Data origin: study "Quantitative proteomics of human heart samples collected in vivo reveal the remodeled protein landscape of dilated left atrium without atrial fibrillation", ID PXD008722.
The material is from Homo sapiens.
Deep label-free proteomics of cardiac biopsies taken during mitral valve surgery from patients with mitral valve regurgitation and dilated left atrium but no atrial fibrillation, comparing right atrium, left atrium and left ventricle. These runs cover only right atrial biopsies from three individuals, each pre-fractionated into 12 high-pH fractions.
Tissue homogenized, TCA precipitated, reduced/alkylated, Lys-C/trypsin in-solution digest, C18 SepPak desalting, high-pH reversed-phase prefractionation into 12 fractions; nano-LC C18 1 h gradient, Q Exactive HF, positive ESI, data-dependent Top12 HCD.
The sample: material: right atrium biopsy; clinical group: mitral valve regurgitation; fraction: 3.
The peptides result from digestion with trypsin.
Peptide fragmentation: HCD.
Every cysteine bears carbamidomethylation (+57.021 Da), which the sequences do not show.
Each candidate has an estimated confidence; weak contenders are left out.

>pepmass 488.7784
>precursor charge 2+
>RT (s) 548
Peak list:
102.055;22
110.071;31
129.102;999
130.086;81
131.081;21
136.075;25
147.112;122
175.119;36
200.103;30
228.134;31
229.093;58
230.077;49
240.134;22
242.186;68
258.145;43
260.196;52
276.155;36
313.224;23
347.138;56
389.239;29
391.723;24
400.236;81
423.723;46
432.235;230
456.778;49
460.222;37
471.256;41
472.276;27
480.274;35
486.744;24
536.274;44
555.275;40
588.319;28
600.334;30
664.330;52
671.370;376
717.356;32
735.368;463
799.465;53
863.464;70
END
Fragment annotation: immonium E 102.055, y1-H2O 129.102, y1-NH3 130.086, y1 147.112, b2 242.186, y2-H2O 258.145, y2 276.155, b3 313.224, internal AQM(ox) 347.138, y3 389.239, y7-CH4SO 2+ 400.236, y7-NH3 2+ 423.723, y7 2+ 432.235, precursor-CH4SO 2+ 456.778, internal AQM(ox)I 460.222, y4-CH4SO 472.276, y4 536.274, b5 588.319, y5-CH4SO 600.334, y5 664.330, y6-CH4SO 671.370, y6-H2O 717.356, y6 735.368, y7-CH4SO 799.465, y7 863.464
Possible peptides:
* LKAQM(ox)IEK (prob. 0.99)
Formula: C42H77N11O13S; Theoretical neutral mass: 975.5423 Da; Protein's organism: Homo sapiens